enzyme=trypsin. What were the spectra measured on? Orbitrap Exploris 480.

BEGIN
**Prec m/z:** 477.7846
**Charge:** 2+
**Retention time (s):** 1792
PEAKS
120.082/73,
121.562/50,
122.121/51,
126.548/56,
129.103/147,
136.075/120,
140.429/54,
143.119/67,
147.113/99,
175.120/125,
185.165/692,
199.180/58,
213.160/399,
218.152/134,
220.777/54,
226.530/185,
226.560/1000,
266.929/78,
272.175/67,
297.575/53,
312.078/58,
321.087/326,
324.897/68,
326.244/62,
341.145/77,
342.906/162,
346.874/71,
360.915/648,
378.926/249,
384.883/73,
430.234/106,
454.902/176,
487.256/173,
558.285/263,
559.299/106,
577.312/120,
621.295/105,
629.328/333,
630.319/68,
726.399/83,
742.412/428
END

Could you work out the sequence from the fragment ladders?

Precursor record: m/z 477.7846 | charge 2+ | neutral mass 953.555 Da.

y series read C-terminus first; origin at water plus a proton (19.018):
y1 147.113: +128.095 = K
y2 218.152: +71.039 = A
y4 430.234: +212.082 = a mass that would fit D + P
y5 487.256: +57.022 = G
y6 558.285: +71.029 = A
y7 629.328: +71.043 = A
y8 742.412: +113.084 = L/I
How far from the last y ion to MH+? 212.15 = a mass that would fit L/I + V

Start at 1.007 (a proton) and follow the b series from the N-terminus:
b2 213.160: +212.153 = a mass that would fit L/I + V
b3 326.244: +113.084 = L/I

From these steps alone: [212.153]LAAG[212.082]AK. Mass does not tell L from I, so L stands for either.

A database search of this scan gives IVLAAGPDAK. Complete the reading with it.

212.153: IV, 212.152 by calculation
212.082: PD, 212.080 by calculation
Whole peptide: calculated 953.555 Da, measured 953.555.

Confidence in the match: 99%
Annotation: {"y1": 147.113, "y2": 218.152, "y4": 430.234, "y5": 487.256, "y6": 558.285, "y7": 629.328, "y8": 742.412, "b2": 213.160, "b3": 326.244, "y1-H2O": 129.103, "a2": 185.165, "internal AGPD": 341.145}